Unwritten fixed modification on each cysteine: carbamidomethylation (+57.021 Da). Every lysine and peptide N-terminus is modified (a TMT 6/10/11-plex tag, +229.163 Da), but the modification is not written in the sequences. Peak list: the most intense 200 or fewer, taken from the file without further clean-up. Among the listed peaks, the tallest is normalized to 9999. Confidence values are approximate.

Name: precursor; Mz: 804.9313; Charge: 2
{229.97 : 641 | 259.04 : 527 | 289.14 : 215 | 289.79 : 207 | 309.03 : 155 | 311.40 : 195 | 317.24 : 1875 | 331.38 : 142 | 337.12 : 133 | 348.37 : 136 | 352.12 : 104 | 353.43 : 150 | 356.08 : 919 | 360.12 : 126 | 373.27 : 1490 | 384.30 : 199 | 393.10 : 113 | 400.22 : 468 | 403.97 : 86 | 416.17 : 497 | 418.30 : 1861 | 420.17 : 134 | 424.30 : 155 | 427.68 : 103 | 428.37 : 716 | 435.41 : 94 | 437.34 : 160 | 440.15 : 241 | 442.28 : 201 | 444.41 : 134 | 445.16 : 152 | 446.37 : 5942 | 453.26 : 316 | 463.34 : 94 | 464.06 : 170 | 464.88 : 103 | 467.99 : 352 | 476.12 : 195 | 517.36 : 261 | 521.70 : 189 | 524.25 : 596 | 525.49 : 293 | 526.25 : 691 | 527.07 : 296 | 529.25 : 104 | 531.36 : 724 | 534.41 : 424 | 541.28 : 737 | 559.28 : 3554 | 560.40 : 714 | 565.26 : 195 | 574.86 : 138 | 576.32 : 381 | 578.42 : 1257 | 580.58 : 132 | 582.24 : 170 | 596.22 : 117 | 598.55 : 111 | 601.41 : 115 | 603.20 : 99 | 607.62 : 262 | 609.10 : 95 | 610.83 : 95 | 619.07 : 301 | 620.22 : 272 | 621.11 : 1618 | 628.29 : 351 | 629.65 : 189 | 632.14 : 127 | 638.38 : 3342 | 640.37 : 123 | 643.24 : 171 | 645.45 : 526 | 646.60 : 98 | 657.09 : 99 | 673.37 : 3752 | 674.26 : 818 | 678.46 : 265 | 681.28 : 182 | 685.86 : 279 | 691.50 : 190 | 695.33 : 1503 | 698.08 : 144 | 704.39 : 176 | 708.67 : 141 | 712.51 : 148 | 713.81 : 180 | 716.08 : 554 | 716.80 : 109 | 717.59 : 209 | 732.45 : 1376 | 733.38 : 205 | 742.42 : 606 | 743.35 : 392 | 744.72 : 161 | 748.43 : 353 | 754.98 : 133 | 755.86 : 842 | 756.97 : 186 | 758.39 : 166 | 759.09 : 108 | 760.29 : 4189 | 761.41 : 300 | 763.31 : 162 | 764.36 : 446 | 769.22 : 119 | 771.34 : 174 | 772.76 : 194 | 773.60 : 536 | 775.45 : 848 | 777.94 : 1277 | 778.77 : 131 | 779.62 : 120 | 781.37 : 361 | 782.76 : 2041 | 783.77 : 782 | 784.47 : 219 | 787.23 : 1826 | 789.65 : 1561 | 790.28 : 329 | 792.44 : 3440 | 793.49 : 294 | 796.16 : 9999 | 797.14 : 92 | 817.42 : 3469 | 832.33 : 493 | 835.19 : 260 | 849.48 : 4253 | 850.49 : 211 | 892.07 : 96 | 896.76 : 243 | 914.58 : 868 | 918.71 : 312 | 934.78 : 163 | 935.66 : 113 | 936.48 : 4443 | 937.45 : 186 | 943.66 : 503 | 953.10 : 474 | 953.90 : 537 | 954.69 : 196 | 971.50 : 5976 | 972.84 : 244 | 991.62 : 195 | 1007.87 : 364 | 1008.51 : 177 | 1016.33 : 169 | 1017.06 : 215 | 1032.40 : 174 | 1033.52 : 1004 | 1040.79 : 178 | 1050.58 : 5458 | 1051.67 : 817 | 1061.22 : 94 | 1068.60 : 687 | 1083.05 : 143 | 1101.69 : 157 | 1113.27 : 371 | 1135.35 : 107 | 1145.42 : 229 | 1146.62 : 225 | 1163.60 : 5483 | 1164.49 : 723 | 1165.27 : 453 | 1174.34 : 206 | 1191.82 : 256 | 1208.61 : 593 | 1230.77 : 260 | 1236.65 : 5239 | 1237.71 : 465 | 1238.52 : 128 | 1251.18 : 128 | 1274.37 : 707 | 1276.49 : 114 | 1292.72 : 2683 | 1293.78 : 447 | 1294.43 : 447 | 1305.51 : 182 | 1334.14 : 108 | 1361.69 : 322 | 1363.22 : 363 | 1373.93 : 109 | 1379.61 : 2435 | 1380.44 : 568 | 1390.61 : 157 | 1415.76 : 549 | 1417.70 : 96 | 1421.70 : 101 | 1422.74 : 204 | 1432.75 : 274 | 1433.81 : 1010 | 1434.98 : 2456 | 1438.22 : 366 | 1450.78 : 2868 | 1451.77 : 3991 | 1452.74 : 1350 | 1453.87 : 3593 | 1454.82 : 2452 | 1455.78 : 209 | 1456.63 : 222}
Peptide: SELNSGPGPPAPTR (firm, 99%)
PTMs: only the fixed ones
Precursor error: +0.6 ppm
Source protein: Autophagy-related protein 2 homolog A (Atg2a, Q6P4T0)
Protein positions: 679-692
Species: Mus musculus
Neutral mass: 1607.848 Da
Order not fixed by the main ion series: P10-A11, P12-R14
Labelled peaks: 373.27 -> y3+; 638.38 -> y6+; 695.33 -> y7+; 792.44 -> y8+; 849.48 -> y9+; 936.48 -> y10+; 1050.58 -> y11+; 1163.60 -> y12+; 1292.72 -> y13+; 317.24 -> b1+; 446.37 -> b2+; 559.28 -> b3+; 673.37 -> b4+; 760.29 -> b5+; 817.42 -> b6+; 914.58 -> b7+; 971.50 -> b8+; 1068.60 -> b9+; 1236.65 -> b11+; 524.25 -> y5-NH3+; 678.46 -> y7-NH3+; 775.45 -> y8-NH3+; 1033.52 -> y11-NH3+; 742.42 -> b5-H2O+; 289.14 -> a1+; 418.30 -> a2+; 531.36 -> a3+; 645.45 -> a4+; 732.45 -> a5+; 1208.61 -> a11+; 796.16 -> p-H2O++; 560.40 -> b3+ 13C; 674.26 -> b4+ 13C; 761.41 -> b5+ 13C; 793.49 -> y8+ 13C; 850.49 -> y9+ 13C; 937.45 -> y10+ 13C; 1051.67 -> y11+ 13C; 1164.49 -> y12+ 13C; 1237.71 -> b11+ 13C; 1293.78 -> y13+ 13C

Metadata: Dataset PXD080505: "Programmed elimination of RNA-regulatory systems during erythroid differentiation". The study covers Homo sapiens and Mus musculus. Protease: trypsin. Fragmentation technique: CID. Expect fragment mass errors of up to 0.5 m/z.